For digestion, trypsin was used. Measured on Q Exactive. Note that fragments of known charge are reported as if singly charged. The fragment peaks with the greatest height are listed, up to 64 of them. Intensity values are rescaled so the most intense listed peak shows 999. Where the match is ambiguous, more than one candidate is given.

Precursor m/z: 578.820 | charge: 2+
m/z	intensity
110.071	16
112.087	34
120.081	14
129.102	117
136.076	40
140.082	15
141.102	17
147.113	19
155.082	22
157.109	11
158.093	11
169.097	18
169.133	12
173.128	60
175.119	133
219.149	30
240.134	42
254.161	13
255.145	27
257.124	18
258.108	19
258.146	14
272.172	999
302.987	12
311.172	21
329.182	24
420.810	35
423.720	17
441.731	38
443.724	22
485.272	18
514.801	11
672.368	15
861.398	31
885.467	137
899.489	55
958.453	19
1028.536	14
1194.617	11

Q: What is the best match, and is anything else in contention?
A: KEAGVTALDPR (0.99)

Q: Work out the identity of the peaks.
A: 175.12 y1; 272.17 y2; 672.37 y6; 899.49 y9; 1028.54 y10; 258.15 b2; 329.18 b3; 485.27 b5; 885.47 b9; 157.11 y1-H2O; 158.09 y1-NH3; 254.16 y2-H2O; 255.15 y2-NH3; 240.13 b2-H2O; 311.17 b3-H2O; 258.11 int EAG; 112.09 immonium R-NH3

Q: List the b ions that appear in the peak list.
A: b2, b3, b5 and b9.

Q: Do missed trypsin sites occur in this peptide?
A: 1 skipped, after K1.